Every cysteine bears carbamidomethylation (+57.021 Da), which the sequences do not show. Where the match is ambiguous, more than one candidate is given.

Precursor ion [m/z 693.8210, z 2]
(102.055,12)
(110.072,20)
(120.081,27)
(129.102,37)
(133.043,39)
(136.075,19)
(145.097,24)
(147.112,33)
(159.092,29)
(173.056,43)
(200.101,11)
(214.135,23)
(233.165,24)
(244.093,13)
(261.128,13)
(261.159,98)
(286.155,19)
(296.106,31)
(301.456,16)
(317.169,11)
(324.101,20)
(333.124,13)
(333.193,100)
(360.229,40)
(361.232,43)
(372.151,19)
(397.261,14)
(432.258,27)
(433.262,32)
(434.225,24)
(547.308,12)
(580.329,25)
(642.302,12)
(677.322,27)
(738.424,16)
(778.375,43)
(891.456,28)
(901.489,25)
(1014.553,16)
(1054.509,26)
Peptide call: TACYITGWGETK, confident, 99%
Mods: only the fixed ones
Error: -0.8 ppm
Intensity explained: 32%
Cleavages seen: 6 of 11
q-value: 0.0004
Measured neutral mass: 1385.627 Da
Peak assignments:
| m/z | ion |
|---|---|
| 102.055 | imm. E |
| 129.102 | y1-H2O |
| 133.043 | imm. C(cam) |
| 136.075 | imm. Y |
| 145.097 | a2 |
| 147.112 | y1 |
| 159.092 | imm. W |
| 333.124 | b3 |
| 434.225 | y4 |
| 677.322 | y6 |
| 778.375 | y7 |
| 891.456 | y8 |
| 1054.509 | y9 |

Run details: This sample is of Sus scrofa domesticus origin. The digest was prepared with trypsin. Fragmentation by HCD; spectra measured on Q Exactive HF.